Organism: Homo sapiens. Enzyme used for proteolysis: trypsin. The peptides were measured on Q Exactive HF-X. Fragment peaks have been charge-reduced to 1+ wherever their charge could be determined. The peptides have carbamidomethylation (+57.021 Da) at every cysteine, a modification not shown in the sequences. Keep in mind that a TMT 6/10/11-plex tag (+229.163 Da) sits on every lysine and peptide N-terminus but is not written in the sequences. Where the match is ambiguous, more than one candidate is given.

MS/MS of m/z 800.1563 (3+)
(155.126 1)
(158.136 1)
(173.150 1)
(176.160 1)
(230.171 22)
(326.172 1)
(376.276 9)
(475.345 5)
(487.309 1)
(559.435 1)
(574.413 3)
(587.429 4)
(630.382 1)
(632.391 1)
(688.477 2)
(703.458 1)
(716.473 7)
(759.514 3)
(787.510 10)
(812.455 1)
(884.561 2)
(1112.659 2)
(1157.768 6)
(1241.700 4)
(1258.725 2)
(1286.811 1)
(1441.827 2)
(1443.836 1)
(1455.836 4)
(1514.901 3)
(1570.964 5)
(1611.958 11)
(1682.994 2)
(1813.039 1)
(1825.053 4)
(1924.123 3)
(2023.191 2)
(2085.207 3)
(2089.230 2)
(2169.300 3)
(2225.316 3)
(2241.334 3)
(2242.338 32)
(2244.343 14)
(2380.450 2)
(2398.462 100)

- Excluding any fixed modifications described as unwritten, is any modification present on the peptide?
  Nope.

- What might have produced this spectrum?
  KEAPPMEKPEVVK (confidence 99%)

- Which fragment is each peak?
  230.17 tag ion, 326.17 internal PEV, 376.28 y1, 475.35 y2, 559.44 a1, 574.41 y3, 587.43 b1, 688.48 a2, 703.46 y4, 716.47 b2, 759.51 a3, 787.51 b3, 812.46 internal PPMEK, 884.56 b4, 1112.66 b6, 1157.77 y6, 1241.70 b7, 1286.81 y7, 1514.90 y9, 1611.96 y10, 1682.99 y11, 1825.05 b10, 1924.12 b11, 2023.19 b12, 2398.46 precursor

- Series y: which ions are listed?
  y1, y2, y3, y4, y6, y7, y9, y10 and y11.

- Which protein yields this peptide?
  Small ribosomal subunit protein uS19 (RPS15, P62841), residues 65 to 77.

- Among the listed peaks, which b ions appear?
  b1, b2, b3, b4, b6, b7, b10, b11 and b12.